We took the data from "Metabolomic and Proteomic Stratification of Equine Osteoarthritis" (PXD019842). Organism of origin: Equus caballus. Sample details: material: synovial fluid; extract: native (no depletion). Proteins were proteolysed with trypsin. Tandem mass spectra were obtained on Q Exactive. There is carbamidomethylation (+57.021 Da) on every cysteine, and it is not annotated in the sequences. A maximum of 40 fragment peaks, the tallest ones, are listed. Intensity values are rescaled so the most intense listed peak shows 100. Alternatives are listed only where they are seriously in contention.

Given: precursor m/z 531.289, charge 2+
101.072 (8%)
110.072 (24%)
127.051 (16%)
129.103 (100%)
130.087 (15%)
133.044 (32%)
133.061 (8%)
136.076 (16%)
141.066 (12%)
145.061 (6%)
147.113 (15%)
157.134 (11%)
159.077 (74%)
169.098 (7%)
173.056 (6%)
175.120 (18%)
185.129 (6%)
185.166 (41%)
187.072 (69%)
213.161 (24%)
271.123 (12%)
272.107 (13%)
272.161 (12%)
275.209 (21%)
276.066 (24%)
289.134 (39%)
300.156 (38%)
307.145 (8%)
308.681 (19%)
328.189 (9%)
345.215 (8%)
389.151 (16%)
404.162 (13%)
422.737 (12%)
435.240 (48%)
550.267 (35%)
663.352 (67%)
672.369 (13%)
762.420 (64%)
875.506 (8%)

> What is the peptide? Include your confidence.
- DAIVLDCKK [99%]

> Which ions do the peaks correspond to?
[(129.103, "y1-H2O+"), (159.077, "a2+"), (187.072, "b2+"), (663.352, "y5+"), (762.420, "y6+"), (435.240, "y3+"), (185.166, "internal-IV-CO"), (289.134, "internal-CK"), (300.156, "b3+"), (550.267, "y4+"), (133.044, "Imm-C(cam)"), (213.161, "internal-IV"), (276.066, "internal-DC"), (275.209, "y2+"), (389.151, "internal-LDC"), (130.087, "y1-NH3+"), (147.113, "y1+"), (404.162, "internal-DCK"), (272.161, "a3+"), (157.134, "internal-AI-CO"), (328.189, "internal-VLD"), (875.506, "y7+"), (185.129, "internal-AI")]

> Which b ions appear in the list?
b2 and b3.

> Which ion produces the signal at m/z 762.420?
The peak at m/z 762.420 is the ion y6+, which here means the last 6 residues (VLDCKK), charge 1+.

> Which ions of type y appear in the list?
y1, y2, y3, y4, y5, y6 and y7.